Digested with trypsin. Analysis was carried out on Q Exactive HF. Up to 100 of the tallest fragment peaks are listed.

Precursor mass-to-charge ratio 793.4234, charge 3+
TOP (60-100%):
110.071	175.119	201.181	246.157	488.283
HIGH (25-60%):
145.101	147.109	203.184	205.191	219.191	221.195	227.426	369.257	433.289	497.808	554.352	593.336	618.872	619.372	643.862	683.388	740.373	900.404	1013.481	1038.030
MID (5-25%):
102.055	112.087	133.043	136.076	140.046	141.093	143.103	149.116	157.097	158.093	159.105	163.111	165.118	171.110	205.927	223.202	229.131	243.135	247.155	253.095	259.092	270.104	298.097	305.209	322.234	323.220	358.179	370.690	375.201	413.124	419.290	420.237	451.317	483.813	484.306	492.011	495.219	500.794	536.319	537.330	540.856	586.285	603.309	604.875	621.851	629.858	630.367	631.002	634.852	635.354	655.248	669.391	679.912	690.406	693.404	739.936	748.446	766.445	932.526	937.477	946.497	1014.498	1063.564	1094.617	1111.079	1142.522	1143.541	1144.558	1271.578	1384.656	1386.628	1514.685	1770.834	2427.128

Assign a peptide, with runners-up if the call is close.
{"[+304.2054]-K[+304.2054]QELEEIC[+57.0215]HDLEAR": 0.99}

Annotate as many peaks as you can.
102.055 E immonium | 110.071 H immonium | 112.087 R-NH3 immonium | 133.043 C(cam) immonium | 158.093 y1-NH3 | 175.119 y1 | 229.131 y2-NH3 | 246.157 y2 | 358.179 y3-NH3 | 369.257 b1++ | 370.690 y6++ | 375.201 y3 | 413.124 internal C[+57.0215]HD | 433.289 b2++ | 488.283 y4 | 495.219 internal HDLE | 497.808 b3++ | 554.352 b4++ | 586.285 y5-NH3 | 603.309 y5 | 618.872 b5++ | 619.372 b5++ isotope | 683.388 b6++ | 739.936 b7++ | 740.373 y6 | 900.404 y7 | 937.477 b10-NH3++ | 1013.481 y8 | 1142.522 y9 | 1271.578 y10 | 1384.656 y11

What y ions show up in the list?
y1, y2, y3, y4, y5, y6, y7, y8, y9, y10 and y11.

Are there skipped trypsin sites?
1, on the C-terminal side of K1.